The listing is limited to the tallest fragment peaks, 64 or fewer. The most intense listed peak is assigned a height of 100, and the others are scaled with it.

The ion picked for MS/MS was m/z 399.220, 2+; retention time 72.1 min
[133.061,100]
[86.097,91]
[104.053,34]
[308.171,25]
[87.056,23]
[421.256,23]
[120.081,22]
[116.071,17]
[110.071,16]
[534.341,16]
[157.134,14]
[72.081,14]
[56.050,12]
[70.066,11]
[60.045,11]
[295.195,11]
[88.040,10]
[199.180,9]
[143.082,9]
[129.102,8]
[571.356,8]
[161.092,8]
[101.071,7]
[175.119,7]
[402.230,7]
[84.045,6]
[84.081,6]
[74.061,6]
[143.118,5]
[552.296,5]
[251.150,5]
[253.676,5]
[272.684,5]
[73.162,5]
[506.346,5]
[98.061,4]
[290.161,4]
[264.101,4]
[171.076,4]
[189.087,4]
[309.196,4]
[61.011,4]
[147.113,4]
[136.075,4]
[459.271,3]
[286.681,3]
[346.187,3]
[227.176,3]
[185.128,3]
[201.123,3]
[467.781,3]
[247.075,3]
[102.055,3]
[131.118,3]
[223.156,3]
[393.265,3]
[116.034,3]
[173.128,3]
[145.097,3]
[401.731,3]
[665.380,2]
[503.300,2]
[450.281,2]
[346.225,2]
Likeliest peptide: GLHILMN, 85%; else another sequence or form, 15%
PTMs: none
Formula: C35H60N10O9S
Calculated monoisotopic mass: 796.4265 Da
Share of listed intensity explained: 57%
Bonds covered: 4 of 6
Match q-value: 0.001
Precursor neutral mass: 796.425 Da
Order taken from the database: G1-H3
Matched peaks:
y1	133.061
immonium L/I	86.097
immonium M	104.053
b3	308.171
immonium N	87.056
b4	421.256
immonium H	110.071
b5	534.341
internal-IL-28	199.180
a2	143.118
internal-LH	251.150
a5	506.346
b3-18	290.161
y2	264.101
internal-IL	227.176
y2-17	247.075
internal-LH-28	223.156
y1-17	116.034
b6	665.380

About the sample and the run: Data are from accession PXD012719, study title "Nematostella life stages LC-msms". Sample origin: Nematostella vectensis. Eggs dejellied with cysteine; lysis in 8 M urea/ammonium bicarbonate, DTT/iodoacetamide, trypsin digestion, C18 StageTip desalting; nanoUHPLC 180-min gradient on 50 cm PepMap C18, Q Exactive Plus, data-dependent top-15 HCD. The sample was digested using trypsin. The fragments were produced by HCD.